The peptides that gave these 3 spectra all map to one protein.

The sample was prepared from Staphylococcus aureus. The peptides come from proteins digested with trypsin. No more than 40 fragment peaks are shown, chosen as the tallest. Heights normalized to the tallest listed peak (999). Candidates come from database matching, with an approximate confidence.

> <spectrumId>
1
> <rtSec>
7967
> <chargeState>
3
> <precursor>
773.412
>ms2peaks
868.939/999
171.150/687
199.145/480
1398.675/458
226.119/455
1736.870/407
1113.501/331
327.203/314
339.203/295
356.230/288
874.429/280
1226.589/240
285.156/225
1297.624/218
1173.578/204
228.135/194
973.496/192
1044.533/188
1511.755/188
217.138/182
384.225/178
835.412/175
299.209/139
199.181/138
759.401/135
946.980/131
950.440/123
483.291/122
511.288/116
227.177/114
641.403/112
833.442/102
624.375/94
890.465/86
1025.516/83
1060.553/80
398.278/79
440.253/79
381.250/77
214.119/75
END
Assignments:
mz,ion
171.150,a2
199.145,b2
214.119,int GVG
226.119,int PQ
228.135,int VAG
285.156,int AGVG
299.209,a4
327.203,b4
339.203,int PQI
440.253,int PQIT
483.291,b6
511.288,int PQITA
624.375,int PQITAI
835.412,y7
868.939,y15^2
946.980,y17^2
950.440,y8
1060.553,y20^2
1113.501,y9
1226.589,y10
1297.624,y11
1398.675,y12
1511.755,y13
1736.870,y15
Assignment: VVAGVGVPQITAIYDC[+57.0215]ATEARK 99%

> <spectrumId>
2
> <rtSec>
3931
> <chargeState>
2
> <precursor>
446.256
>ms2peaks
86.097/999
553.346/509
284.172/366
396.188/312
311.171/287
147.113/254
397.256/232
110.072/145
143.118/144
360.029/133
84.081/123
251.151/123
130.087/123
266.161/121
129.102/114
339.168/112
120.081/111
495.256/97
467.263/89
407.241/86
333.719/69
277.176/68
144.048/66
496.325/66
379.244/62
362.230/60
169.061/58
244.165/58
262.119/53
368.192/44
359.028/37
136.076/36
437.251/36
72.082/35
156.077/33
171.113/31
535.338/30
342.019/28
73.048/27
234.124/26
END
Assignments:
mz,ion
72.082,immonium V
84.081,immonium K-NH3
86.097,immonium L/I
110.072,immonium H
129.102,y1-H2O
130.087,y1-NH3
143.118,int GL-CO
147.113,y1
169.061,b2
171.113,int GL
251.151,int IH
266.161,y2-H2O
277.176,y5^2
284.172,y2
311.171,a4
333.719,y6^2
339.168,b4
362.230,y7^2
368.192,a5
379.244,y3-H2O
396.188,b5
397.256,y3
407.241,int GVIH
437.251,p-H2O^2
467.263,a6
495.256,b6
496.325,y4
553.346,y5
Assignment: [-17.0265]-QGGLGVIHK 99%

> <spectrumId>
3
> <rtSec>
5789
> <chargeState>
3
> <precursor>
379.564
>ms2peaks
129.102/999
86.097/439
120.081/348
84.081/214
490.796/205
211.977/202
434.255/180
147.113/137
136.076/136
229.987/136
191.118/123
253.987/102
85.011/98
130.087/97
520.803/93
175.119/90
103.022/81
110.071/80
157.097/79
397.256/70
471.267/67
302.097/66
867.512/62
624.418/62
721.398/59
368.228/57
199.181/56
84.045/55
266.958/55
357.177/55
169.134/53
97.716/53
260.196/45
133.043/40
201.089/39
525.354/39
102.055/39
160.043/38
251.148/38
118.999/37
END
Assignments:
mz,ion
84.045,immonium Q-NH3
84.081,immonium K-NH3
86.097,immonium L/I
110.071,immonium H
129.102,a2
130.087,y1-NH3
147.113,y1
157.097,b2
251.148,int HI
260.196,y2
357.177,int IDQ
368.228,y6-NH3^2
397.256,y3
434.255,y7^2
490.796,y8^2
525.354,y4
624.418,y5
867.512,y7
Assignment: GVIDQVKHIK 99%

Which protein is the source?
Inosine-5'-monophosphate dehydrogenase (guaB, P65169).

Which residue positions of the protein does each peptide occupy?
QGGLGVIHK (66-74), GVIDQVKHIK (258-267), VVAGVGVPQITAIYDCATEARK (311-332).

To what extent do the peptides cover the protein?
That is 41 of 488 residues, so 8%.